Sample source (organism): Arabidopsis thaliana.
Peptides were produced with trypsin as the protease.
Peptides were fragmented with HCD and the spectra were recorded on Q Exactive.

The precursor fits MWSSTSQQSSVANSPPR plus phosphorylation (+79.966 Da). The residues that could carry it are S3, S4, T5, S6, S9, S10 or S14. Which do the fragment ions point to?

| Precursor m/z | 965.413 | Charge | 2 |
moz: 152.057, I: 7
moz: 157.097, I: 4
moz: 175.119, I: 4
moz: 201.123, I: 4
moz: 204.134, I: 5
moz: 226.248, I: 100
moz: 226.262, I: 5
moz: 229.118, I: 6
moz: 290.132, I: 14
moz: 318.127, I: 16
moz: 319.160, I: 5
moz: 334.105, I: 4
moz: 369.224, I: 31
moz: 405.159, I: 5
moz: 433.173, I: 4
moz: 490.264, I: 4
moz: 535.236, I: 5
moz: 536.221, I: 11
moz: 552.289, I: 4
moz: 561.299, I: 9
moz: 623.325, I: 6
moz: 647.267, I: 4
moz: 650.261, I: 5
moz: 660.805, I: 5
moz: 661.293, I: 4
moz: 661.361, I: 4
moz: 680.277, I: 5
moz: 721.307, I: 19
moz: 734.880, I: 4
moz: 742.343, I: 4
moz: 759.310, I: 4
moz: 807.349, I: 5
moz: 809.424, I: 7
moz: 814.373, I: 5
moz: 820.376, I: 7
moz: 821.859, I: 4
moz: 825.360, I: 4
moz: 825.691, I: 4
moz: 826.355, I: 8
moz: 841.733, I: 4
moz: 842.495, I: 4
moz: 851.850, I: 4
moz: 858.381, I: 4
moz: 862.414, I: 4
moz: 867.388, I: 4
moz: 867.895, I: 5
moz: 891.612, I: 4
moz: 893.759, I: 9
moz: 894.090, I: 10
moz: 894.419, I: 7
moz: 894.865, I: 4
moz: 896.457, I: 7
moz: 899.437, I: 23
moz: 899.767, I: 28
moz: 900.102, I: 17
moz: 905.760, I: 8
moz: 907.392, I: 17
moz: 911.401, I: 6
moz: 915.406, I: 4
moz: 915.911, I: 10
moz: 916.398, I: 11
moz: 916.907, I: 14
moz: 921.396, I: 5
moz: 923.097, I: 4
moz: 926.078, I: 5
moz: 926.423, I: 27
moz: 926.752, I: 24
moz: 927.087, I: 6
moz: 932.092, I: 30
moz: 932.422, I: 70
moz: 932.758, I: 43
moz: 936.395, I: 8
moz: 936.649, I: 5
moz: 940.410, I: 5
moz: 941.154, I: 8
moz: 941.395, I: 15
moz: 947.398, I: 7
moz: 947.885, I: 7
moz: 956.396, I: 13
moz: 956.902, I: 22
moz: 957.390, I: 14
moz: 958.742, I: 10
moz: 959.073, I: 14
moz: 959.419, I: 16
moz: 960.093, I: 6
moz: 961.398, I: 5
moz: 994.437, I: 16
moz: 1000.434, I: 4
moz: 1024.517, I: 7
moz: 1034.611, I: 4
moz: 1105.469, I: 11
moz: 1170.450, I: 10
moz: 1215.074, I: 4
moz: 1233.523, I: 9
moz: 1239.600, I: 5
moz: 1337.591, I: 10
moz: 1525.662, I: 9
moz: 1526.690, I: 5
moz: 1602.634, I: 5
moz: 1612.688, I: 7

Looking at y4 at 536.221, y6 at 721.307 and y7 at 820.376, the match is with S14, not with S10. Localization to S14 is in line with y4 at 536.221, y6 at 721.307 and y8 at 907.392; localization to S9 is not. The evidence from y6 at 721.307, y8 at 907.392 and y9 at 994.437 fits S14 and not S6. site: S14 | peptide: MWSSTSQQSSVANS(+79.97)PPR.

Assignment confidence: high, 99%
Matched peaks:
- 175.12: y1
- 290.13: a2
- 318.13: b2
- 369.22: y3
- 405.16: b3
- 536.22: y4
- 552.29: y5-H3PO4
- 623.33: y6-H3PO4
- 650.26: y5
- 680.28: b6
- 721.31: y6
- 809.42: y8-H3PO4
- 820.38: y7
- 896.46: y9-H3PO4
- 907.39: y8
- 936.40: b8
- 956.40: precursor-H2O++
- 956.90: precursor-NH3++
- 994.44: y9
- 1024.52: y10-H3PO4
- 1105.47: y10-NH3
- 1233.52: y11-NH3
- 1239.60: y12-H3PO4
- 1337.59: y12
- 1525.66: y14
- 1612.69: y15